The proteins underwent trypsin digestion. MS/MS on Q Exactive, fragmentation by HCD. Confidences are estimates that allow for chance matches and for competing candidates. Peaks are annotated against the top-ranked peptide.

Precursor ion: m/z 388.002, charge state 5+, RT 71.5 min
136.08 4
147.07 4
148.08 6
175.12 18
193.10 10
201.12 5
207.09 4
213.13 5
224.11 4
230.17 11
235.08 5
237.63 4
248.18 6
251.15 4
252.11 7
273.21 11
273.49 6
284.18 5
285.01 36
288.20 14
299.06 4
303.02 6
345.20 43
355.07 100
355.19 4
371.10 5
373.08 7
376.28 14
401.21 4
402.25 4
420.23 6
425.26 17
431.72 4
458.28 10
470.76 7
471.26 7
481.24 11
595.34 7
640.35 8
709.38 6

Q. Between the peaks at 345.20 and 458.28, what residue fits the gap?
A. The spacing of 113.08 matches leucine or isoleucine (L/I), whose residue mass is 113.08.

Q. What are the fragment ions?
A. y1 +R 175.12, y2 +L 288.20, y3 +H 425.26, y3++ 213.13, y7++ 431.72, b1 +[TMT6plex]-D 345.20, b2 +L 458.28, b3 +H 595.34, b4 +N 709.38, b4++ 355.19, b6++ +HD 481.24, cleaved tag 230.17

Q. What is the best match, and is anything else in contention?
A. [TMT6plex]-DLHNHDLGENHHLR
Est. probability: 99%

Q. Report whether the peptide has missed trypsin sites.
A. No missed cleavages.

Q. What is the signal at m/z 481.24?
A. The peak at m/z 481.24 comes from b6++, that is, the first 6 residues (DLHNHD), charge 2+.

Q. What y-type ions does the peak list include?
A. y1, y2, y3 and y7.

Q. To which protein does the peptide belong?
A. Polypyrimidine tract-binding protein 1 (PTBP1, P26599), residues 536 to 549.